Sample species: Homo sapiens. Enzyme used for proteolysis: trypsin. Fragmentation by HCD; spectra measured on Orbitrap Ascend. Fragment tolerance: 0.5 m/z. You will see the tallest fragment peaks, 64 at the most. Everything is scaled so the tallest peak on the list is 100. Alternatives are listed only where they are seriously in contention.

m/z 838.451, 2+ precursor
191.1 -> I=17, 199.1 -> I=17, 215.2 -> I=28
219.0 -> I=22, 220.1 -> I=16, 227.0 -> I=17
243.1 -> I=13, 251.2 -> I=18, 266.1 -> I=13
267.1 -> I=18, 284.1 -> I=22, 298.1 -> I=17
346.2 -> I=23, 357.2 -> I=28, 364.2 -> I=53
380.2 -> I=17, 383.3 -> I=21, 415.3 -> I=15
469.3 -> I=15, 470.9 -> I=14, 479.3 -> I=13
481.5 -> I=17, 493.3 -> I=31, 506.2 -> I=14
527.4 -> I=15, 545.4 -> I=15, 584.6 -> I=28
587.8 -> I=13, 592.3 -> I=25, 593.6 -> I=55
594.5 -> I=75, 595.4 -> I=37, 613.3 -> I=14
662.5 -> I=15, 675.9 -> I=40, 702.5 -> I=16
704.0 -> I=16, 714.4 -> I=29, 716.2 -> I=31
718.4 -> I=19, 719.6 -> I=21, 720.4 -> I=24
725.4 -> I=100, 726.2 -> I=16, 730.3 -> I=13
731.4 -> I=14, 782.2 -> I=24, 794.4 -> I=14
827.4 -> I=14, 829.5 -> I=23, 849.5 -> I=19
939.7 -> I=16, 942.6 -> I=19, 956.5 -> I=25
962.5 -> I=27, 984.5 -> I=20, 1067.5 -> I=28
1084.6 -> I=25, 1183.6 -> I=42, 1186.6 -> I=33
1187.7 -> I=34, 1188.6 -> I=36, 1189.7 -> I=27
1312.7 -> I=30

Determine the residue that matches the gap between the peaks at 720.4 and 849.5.
With a residue mass of 129.0, glutamate (E) matches the gap of 129.1.

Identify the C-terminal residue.
That is lysine (K).

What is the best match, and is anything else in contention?
LLHEVQELTTEVEK(+8) 99%

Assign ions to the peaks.
725.4: y12^2; 364.2: b3; 1183.6: y10; 493.3: b4; 1312.7: y11; 714.4: y6; 962.5: b8; 956.5: y8; 592.3: b5 or y10^2; 1084.6: y9; 720.4: b6; 829.5: prec-H2O^2; 346.2: b3-H2O; 284.1: y2; 383.3: y3; 849.5: b7; 199.1: a2; 702.5: b6-H2O; 827.4: y7; 613.3: y5